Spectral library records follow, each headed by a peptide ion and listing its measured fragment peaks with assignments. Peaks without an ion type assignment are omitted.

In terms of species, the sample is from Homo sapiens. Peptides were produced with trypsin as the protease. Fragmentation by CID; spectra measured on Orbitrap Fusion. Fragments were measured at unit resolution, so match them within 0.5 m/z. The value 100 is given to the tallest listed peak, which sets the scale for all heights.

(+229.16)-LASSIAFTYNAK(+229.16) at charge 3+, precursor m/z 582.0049
{376.17, 41} [y1]
{386.78, 9} [b6(2+)]
{447.33, 27} [y2]
{460.32, 19} [b7(2+)]
{473.26, 9} [a3]
{501.87, 46} [b8-H2O(2+)]
{510.85, 49} [b8(2+)]
{561.34, 64} [y3]
{562.43, 13} [y3 M+1]
{576.16, 89} [parent-H2O(3+)]
{592.22, 18} [b9(2+)]
{649.56, 20} [b10(2+)]
{685.02, 100} [b11(2+)]
{701.46, 11} [b5 or y11(2+)]
{707.43, 17} [y4-NH3]
{724.35, 23} [y4]
{772.39, 22} [b6]
{773.36, 9} [b6 M+1]
{808.42, 10} [y5-NH3]
{919.54, 12} [b7]
{1002.53, 11} [b8-H2O]
ID confidence: firm

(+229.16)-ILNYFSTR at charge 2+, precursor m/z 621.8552
{315.20, 24} [a1]
{343.19, 29} [b1]
{456.39, 19} [b2]
{570.44, 24} [b3]
{613.01, 83} [parent-H2O(2+)]
{673.33, 26} [y5]
{733.47, 46} [b4]
{787.38, 36} [y6]
{880.57, 44} [b5]
{900.52, 100} [y7]
{967.59, 31} [b6]
{1050.68, 18} [b7-H2O]
{1068.66, 32} [b7]
ID confidence: firm

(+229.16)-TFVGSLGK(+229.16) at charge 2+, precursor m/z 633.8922
{331.11, 28} [b1]
{433.24, 35} [y2]
{478.26, 29} [b2]
{577.26, 34} [b3]
{624.92, 100} [parent-H2O(2+)]
{690.47, 40} [y5]
{789.47, 35} [y6]
{936.50, 34} [y7]
ID confidence: good

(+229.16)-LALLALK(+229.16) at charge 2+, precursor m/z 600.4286
{315.25, 22} [a1]
{343.24, 55} [b1]
{376.22, 71} [y1]
{386.22, 8} [a2]
{414.31, 65} [b2]
{489.36, 72} [y2]
{499.38, 14} [a3]
{527.38, 100} [b3]
{528.38, 6} [b3 M+1]
{560.39, 93} [y3]
{561.37, 7} [y3 M+1]
{591.46, 20} [parent-H2O(2+)]
{640.44, 82} [b4]
{673.49, 98} [y4]
{674.55, 7} [y4 M+1]
{711.52, 84} [b5]
{712.59, 10} [b5 M+1]
{786.62, 62} [y5]
{824.61, 47} [b6]
{825.59, 12} [b6 M+1]
{857.67, 85} [y6]
{858.73, 9} [y6 M+1]
ID confidence: firm